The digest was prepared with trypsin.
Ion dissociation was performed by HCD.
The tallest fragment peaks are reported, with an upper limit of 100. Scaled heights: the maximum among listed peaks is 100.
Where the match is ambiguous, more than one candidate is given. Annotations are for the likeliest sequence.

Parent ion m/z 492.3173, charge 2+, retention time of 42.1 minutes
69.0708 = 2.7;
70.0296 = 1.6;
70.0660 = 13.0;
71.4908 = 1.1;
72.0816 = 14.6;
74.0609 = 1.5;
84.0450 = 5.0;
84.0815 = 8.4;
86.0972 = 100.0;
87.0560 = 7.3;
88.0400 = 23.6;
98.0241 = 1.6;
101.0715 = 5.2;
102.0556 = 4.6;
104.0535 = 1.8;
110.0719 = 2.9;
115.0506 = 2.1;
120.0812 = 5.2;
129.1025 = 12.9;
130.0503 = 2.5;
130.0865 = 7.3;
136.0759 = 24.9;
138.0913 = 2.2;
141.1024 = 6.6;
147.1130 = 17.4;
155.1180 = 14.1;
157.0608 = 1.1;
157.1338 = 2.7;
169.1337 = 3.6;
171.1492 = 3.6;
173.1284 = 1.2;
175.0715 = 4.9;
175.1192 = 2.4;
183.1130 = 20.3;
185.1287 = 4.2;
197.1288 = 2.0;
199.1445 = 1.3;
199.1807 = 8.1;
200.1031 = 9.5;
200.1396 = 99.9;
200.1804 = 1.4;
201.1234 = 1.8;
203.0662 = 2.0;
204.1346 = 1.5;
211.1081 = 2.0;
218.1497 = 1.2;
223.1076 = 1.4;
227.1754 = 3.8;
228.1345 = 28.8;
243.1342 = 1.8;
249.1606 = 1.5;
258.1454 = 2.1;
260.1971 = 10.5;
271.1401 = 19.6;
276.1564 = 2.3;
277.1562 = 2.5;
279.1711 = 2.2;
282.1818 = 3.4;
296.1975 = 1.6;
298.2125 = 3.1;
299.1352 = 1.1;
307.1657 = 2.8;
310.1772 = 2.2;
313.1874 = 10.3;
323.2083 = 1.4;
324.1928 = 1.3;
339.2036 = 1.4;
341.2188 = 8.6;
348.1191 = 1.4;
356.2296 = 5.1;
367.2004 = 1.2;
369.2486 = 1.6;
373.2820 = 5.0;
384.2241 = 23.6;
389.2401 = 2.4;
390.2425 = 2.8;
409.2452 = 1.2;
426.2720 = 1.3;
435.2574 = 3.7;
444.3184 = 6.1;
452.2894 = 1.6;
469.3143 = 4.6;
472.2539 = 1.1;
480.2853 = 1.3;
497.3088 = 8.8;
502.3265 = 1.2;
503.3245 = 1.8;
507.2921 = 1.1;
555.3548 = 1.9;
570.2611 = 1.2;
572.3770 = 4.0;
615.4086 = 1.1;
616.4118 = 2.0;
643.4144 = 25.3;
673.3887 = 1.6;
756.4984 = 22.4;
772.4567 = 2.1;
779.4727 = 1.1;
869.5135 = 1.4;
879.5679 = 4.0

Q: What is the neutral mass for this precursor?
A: The m/z less the proton mass (1.00728), all multiplied by 2, is 982.620 Da.

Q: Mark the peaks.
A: 147.1130 is y1 | 260.1971 is y2 | 373.2820 is y3 | 444.3184 is y4 | 572.3770 is y5 | 643.4144 is y6 | 756.4984 is y7 | 228.1345 is b2 | 341.2188 is b3 | 129.1025 is y1-H2O | 130.0865 is y1-NH3 | 555.3548 is y5-NH3 | 211.1081 is b2-NH3 | 323.2083 is b3-H2O | 324.1928 is b3-NH3 | 87.0560 is a1 | 200.1396 is a2 | 157.1338 is int IA-CO | 185.1287 is int IA | 199.1807 is int LI-CO | 200.1031 is int AQ | 227.1754 is int LI | 271.1401 is int AQA | 298.2125 is int LIA | 313.1874 is int IAQ | 384.2241 is int IAQA | 426.2720 is int LIAQ | 84.0450 is imm. Q-NH3 | 84.0815 is imm. K-NH3 | 86.0972 is imm. L/I | 101.0715 is imm. Q

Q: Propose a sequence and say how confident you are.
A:
* NLIAQAIIK (99%)

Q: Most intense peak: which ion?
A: The identity of the m/z 86.0972 peak is imm. L/I: the immonium ion of leucine or isoleucine.